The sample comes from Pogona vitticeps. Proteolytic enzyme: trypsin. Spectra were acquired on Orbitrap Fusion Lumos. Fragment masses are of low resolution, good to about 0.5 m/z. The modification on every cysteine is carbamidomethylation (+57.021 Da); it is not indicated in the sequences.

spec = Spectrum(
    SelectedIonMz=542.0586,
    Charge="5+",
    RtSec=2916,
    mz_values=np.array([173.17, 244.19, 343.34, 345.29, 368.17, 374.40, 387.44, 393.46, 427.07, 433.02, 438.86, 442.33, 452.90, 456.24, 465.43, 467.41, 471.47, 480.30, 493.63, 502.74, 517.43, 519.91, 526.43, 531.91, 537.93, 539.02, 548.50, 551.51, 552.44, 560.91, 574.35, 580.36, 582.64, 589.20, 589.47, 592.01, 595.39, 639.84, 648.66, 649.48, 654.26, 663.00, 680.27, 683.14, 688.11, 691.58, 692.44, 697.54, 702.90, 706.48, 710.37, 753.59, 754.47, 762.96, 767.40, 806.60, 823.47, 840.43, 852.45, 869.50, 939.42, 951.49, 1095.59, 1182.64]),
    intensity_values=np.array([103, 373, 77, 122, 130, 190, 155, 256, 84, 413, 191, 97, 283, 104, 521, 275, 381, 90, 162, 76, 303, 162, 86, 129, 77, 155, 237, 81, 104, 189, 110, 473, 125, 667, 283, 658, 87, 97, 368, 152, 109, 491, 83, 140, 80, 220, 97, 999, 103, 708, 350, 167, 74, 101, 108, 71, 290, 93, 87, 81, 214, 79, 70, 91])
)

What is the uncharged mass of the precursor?
A neutral mass of 2705.257 Da follows from (m/z − 1.00728) × 5.

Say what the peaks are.
244.19 (y2); 343.34 (y3); 480.30 (y4); 595.39 (y5); 710.37 (y6); 823.47 (y7); 951.49 (y8); 519.91 (y9++); 1095.59 (y10); 548.50 (y10++); 1182.64 (y11); 592.01 (y11++); 648.66 (y12++); 433.02 (y12+++); 654.26 (b6); 767.40 (b7); 452.90 (b8++); 517.43 (b9++); 560.91 (b10++); 589.20 (b11++); 663.00 (b12++); 442.33 (b12+++); 706.48 (b13++); 471.47 (b13+++); 762.96 (b14++); 537.93 (b15+++); 697.54 (b13-H2O++); 869.50 (b17-H2O++)

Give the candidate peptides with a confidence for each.
HGGMRDLHESGFSLSGSQIDDHVPK - secure

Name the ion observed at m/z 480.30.
m/z 480.30 = y4; the last 4 residues (HVPK), charge 1+.

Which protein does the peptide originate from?
Dihydropyrimidinase-related protein 5 isoform X1 (DPYSL5, A0ABM5F8S4), residues 526 to 550.